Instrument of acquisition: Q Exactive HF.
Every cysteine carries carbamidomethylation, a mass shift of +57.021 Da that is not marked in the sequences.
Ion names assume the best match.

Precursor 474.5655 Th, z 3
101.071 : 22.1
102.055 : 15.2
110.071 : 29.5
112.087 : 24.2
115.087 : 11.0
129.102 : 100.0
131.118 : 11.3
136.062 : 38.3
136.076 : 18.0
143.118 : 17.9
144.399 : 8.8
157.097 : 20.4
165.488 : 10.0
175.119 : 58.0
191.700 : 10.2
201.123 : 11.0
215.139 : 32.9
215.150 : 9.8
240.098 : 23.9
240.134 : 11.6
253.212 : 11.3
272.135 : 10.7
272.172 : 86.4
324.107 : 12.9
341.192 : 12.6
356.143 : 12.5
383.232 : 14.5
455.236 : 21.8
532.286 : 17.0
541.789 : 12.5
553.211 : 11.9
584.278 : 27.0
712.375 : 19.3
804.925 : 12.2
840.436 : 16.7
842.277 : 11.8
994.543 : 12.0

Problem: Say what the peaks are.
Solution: y2 (272.172), y1 (175.119), a2 (215.139), y5-H3PO4 (584.278), R-NH3 immonium (112.087), Q immonium (101.071), y4-H3PO4 (455.236), y6-H3PO4 (712.375), y7-H3PO4 (840.436), E immonium (102.055), y3-H3PO4 (341.192), y4 (553.211)

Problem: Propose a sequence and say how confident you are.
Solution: IEQLQKENS(ph)PR, 0.99

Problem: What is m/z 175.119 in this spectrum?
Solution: At m/z 175.119: y1, corresponding to the last residue (R), charge 1+.